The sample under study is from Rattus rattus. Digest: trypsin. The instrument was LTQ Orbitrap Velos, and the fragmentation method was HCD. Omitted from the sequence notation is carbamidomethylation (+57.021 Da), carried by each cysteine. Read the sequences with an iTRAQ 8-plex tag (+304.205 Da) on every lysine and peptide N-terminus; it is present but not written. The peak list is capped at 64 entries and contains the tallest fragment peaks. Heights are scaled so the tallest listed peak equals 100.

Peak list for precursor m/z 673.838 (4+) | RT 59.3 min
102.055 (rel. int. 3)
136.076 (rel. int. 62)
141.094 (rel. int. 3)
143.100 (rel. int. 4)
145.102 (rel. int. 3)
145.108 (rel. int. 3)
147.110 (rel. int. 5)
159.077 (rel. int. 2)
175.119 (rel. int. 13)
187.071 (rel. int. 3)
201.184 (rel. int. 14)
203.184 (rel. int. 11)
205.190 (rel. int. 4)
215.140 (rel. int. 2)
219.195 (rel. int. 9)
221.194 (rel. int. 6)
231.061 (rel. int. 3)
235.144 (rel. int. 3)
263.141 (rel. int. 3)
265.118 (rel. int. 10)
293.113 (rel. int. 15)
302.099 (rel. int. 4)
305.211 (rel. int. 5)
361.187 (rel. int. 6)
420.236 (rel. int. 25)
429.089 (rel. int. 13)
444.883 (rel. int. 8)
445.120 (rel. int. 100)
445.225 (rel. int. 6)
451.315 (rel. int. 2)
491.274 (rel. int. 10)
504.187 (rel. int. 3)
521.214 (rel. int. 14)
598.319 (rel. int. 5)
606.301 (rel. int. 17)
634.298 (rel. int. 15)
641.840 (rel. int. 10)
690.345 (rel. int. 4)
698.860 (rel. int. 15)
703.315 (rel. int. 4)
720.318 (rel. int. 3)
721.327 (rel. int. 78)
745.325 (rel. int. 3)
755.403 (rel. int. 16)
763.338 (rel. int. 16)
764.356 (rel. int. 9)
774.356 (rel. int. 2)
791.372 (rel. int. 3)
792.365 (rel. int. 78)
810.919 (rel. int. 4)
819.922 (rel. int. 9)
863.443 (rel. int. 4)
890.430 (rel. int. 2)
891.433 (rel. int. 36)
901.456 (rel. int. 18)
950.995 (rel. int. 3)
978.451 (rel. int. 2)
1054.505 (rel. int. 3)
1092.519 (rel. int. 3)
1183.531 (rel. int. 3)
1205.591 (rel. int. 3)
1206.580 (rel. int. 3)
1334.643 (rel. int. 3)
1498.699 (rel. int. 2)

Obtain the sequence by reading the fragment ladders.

Neutral mass 2691.323 Da (precursor m/z 673.838, 4+).

y series from the C-terminal end, starting value H2O + H+ (19.018):
y1 175.119: +156.101 = R
y? 361.187: +186.068 = a gap that may be W, or A + D, or E + G (this step gives no order)
y? 521.214: +160.027 = C(+57.02)
y? 634.298: +113.084 = L/I
y? 763.338: +129.040 = E
Beyond the last y ion, up to the whole peptide (MH+): 1928.99 = a gap (residues unknown)

b fragments, read from the N-terminus, starting with one proton (1.007):
b1 420.236: +419.229 = D with the terminal +304.21
b2 491.274: +71.038 = A
b3 606.301: +115.027 = D
b4 721.327: +115.026 = D
b5 792.365: +71.038 = A
b6 891.433: +99.068 = V
b7 1054.505: +163.072 = Y
b8 1183.531: +129.026 = E

Given the precursor mass, the b ion at 1183.531 and the y ion at 763.338 break bonds that are 746.47 apart: a gap (residues unknown)

Together the steps give DADDAVYE<gap 746.47>ELC<gap 186.068>R, with each open stretch written as its mass. Mass does not tell L from I, so L stands for either.

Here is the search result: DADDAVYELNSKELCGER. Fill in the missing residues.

LNSK[+304.2054] accounts for the 746.47 gap (calc. 746.459).
GE accounts for the 186.068 gap (calc. 186.064).
The whole peptide comes to 2691.327 Da, against 2691.323 measured.

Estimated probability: 0.99
Fragment ions: [(175.119, "y1"), (361.187, "y3"), (521.214, "y4"), (634.298, "y5"), (763.338, "y6"), (598.319, "y7²⁺"), (641.840, "y8²⁺"), (698.860, "y9²⁺"), (755.403, "y10²⁺"), (819.922, "y11²⁺"), (901.456, "y12²⁺"), (950.995, "y13²⁺"), (420.236, "b1"), (491.274, "b2"), (606.301, "b3"), (721.327, "b4"), (792.365, "b5"), (891.433, "b6"), (1054.505, "b7"), (1183.531, "b8"), (504.187, "y4-NH3"), (745.325, "y6-H2O"), (690.345, "y9-NH3²⁺"), (810.919, "y11-H2O²⁺"), (1092.519, "y16-H2O²⁺"), (703.315, "b4-H2O"), (774.356, "b5-H2O"), (863.443, "a6"), (159.077, "internal AD-CO"), (187.071, "internal AD"), (231.061, "internal DD"), (235.144, "internal VY-CO"), (263.141, "internal VY"), (265.118, "internal YE-CO"), (293.113, "internal YE"), (302.099, "internal ADD"), (102.055, "immonium E"), (136.076, "immonium Y"), (305.211, "tag ion")]